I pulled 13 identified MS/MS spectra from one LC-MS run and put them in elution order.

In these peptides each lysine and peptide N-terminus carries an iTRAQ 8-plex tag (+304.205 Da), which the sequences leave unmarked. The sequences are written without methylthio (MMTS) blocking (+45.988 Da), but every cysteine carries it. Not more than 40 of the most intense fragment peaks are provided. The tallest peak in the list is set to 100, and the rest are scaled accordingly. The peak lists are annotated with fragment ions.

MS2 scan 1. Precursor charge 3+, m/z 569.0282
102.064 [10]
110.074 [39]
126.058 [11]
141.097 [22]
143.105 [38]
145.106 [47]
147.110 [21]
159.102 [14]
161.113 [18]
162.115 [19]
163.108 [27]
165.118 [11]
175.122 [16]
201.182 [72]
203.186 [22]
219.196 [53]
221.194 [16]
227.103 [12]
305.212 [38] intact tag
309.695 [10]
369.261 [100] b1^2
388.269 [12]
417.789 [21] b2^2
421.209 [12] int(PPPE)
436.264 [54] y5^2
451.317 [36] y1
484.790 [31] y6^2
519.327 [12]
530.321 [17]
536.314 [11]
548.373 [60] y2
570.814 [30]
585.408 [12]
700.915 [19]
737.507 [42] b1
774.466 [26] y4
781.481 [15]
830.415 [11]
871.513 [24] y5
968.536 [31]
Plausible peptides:
1) KPPPEPK 99%
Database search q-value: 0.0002

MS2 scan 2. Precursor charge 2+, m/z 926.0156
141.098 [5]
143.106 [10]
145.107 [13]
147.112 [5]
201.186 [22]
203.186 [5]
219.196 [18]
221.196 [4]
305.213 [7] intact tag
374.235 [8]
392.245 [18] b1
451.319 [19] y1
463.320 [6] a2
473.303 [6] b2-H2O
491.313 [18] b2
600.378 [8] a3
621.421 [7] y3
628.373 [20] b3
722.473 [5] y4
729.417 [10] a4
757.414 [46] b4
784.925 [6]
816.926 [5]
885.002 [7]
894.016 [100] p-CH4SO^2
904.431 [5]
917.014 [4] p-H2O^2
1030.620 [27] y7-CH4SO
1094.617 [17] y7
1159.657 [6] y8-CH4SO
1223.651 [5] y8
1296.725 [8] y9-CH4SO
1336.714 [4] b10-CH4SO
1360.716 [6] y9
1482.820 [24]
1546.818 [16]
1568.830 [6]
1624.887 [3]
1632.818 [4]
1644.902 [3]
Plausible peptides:
1) SVHEPM(+15.99)QTGLK 99%
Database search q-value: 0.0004

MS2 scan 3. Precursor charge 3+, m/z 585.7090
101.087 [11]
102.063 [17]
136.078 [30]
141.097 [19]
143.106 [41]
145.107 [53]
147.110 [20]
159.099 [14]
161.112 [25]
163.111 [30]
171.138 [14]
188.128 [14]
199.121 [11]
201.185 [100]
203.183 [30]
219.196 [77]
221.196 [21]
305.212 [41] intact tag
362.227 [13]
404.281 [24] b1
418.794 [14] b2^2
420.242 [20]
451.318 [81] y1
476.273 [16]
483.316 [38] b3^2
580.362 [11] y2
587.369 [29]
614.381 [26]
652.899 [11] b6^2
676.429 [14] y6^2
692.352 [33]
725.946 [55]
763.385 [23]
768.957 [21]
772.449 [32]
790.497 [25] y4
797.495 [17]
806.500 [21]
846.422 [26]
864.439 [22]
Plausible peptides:
1) VKEPLEK 95%
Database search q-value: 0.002
Source protein: Putative Heat shock protein 70 family (Lalb_Chr22g0351271, A0A6A5NEH6)

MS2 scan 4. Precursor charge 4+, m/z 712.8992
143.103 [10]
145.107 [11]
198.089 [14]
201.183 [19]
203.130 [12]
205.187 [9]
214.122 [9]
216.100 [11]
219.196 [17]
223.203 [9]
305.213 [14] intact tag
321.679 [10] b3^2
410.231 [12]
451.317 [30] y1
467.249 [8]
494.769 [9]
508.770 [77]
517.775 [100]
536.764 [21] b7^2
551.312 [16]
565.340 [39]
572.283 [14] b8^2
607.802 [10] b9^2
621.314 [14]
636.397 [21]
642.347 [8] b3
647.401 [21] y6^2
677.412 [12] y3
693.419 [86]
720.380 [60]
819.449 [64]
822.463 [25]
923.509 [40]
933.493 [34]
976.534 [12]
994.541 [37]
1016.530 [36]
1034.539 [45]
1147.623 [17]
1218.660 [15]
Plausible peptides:
1) EHAIDSDAALDLPSKPEK 90%
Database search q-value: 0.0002

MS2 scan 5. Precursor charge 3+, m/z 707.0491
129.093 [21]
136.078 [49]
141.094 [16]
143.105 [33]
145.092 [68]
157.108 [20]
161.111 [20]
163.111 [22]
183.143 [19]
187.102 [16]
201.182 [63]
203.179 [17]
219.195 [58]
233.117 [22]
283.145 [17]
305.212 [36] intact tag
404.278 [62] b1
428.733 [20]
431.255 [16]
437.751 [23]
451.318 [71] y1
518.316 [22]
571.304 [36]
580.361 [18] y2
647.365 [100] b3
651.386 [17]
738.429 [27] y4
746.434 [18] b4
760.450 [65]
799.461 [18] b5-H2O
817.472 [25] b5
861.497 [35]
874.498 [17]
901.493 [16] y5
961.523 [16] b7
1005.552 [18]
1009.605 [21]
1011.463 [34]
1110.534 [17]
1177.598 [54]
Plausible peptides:
1) VQDVASGAGQYSAEK as its M+1 isotope 90%

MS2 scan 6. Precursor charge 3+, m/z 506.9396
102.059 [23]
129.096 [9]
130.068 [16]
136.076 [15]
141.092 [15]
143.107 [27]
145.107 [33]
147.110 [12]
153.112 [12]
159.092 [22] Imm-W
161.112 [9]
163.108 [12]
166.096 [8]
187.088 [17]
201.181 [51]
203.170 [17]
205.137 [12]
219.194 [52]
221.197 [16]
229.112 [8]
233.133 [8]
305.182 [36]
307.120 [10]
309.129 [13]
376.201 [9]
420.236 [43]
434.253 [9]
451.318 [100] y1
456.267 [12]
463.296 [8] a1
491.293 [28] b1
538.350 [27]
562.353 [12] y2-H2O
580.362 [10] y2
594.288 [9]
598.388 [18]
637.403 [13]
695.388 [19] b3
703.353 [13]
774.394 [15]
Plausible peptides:
1) WFGEDEK 95%
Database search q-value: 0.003

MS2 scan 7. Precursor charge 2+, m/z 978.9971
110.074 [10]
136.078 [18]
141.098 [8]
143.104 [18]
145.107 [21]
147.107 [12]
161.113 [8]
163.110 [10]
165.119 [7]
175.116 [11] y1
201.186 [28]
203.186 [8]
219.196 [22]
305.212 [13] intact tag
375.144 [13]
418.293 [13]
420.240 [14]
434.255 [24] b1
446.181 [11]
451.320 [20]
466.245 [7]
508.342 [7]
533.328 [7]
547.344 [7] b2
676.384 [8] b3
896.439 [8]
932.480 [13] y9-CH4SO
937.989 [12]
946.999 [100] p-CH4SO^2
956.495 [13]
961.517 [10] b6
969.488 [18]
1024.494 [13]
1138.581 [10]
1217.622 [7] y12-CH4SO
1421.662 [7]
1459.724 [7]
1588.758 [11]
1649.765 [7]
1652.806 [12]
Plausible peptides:
1) ELEGIDM(+15.99)SNIVSSSR 90%
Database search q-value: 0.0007

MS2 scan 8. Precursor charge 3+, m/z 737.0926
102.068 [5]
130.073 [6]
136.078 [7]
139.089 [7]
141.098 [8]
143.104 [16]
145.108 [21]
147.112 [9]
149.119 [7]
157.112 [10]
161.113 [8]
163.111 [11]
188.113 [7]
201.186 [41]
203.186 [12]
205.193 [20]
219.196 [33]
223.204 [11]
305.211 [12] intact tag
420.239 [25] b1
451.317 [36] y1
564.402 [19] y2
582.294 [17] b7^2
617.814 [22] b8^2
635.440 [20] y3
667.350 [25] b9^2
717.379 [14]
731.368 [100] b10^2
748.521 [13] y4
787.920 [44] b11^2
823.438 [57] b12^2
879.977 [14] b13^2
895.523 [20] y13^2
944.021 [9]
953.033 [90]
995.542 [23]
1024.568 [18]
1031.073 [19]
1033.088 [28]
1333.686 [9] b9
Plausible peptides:
1) DEISREEAVQLALK 99%
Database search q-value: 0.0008

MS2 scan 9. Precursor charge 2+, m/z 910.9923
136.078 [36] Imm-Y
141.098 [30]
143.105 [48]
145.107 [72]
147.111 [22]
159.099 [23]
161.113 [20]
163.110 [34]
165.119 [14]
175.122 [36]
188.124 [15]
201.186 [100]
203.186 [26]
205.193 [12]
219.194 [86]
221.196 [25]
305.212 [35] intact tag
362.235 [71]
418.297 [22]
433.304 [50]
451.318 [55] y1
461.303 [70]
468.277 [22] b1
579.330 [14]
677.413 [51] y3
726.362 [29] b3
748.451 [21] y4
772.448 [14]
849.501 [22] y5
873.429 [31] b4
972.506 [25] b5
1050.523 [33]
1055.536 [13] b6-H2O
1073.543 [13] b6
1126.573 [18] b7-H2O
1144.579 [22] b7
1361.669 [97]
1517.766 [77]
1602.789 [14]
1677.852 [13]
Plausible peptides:
1) YEEFVTAPEK 90%
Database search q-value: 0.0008

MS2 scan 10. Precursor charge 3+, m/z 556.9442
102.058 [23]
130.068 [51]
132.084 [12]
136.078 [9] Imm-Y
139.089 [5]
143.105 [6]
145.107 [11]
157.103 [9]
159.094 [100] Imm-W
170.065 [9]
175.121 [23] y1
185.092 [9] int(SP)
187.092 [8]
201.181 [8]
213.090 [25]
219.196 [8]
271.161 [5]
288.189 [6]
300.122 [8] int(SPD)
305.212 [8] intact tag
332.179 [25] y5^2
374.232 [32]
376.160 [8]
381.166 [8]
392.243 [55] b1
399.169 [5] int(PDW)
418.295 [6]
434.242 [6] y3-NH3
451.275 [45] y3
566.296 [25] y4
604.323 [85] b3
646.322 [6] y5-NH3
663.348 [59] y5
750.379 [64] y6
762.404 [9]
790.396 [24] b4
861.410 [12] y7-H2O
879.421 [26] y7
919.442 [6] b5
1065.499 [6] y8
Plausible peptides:
1) SPDWESPDYLR 99%
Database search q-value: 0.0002

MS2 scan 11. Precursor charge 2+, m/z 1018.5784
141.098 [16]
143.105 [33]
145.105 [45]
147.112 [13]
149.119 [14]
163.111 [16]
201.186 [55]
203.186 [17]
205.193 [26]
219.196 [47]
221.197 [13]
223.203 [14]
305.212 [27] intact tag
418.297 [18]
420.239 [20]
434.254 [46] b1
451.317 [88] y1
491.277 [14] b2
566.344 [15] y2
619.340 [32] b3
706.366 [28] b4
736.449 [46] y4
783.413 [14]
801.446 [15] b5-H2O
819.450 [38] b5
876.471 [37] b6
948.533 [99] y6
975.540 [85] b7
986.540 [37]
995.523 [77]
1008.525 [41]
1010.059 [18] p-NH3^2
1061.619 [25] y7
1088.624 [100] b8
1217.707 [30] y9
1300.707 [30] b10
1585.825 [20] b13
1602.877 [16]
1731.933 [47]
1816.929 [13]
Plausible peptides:
1) EGQSIGVIPDGIDK 99%
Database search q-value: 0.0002
Source protein: Ferredoxin--NADP reductase, chloroplastic (Lalb_Chr05g0212361, A0A6A4QI99)

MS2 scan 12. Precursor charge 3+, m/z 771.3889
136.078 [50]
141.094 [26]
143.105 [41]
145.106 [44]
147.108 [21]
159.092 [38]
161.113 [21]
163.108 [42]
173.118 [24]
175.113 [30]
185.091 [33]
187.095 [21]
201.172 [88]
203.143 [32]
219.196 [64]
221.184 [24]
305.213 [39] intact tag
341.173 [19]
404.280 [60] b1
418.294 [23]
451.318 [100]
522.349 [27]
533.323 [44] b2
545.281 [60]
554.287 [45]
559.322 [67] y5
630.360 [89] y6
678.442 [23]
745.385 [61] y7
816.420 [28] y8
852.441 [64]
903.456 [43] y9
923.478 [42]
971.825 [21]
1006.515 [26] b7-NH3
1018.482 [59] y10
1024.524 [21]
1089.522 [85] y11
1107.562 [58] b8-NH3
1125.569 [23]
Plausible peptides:
1) VEFGNATTVADSADAPSISR 90%
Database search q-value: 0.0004
Source protein: Uncharacterized protein (LLUT_LOCUS29389, A0AAV1Y4B0)

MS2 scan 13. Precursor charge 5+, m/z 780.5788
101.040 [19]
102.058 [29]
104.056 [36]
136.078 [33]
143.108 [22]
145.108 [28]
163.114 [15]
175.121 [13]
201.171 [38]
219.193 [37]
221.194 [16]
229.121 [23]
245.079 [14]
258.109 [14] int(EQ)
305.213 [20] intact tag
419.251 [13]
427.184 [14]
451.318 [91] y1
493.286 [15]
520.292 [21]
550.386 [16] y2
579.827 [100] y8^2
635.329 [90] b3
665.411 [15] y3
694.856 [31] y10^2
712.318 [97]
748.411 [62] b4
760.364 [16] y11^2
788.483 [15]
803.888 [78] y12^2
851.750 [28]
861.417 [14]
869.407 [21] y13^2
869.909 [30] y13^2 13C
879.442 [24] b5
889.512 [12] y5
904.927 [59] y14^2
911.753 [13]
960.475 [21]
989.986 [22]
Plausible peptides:
1) TNDLMDDENALLEQALAMSMDDPATSHDVK 90%
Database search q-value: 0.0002

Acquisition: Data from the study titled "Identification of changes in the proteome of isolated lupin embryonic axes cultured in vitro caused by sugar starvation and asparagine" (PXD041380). Organisms in this study: Lupinus albus and Lupinus mutabilis. The study asks how sugar starvation and asparagine feeding change the proteome of lupin embryonic axes, with a focus on lipid breakdown, peroxisomes and autophagy. Embryonic axes of white lupin and Andean lupin were isolated from imbibed seeds and cultured for 96 h in the dark on Heller medium with or without 60 mM sucrose, each with or without 35 mM asparagine. Proteins were compared by multiplexed iTRAQ labelling in three independent experiments. Axes ground in liquid nitrogen, Tris buffer extraction, TCA/acetone precipitation, FASP digestion, iTRAQ 8plex labelling, pooled, high-pH reversed-phase fractionation (25 fractions), LC-MS/MS on Q Exactive. Experimental condition: material: embryonic axes; time: 96 h in vitro culture; medium: Heller medium. Protease for the digest: trypsin. What were the spectra measured on? Q Exactive.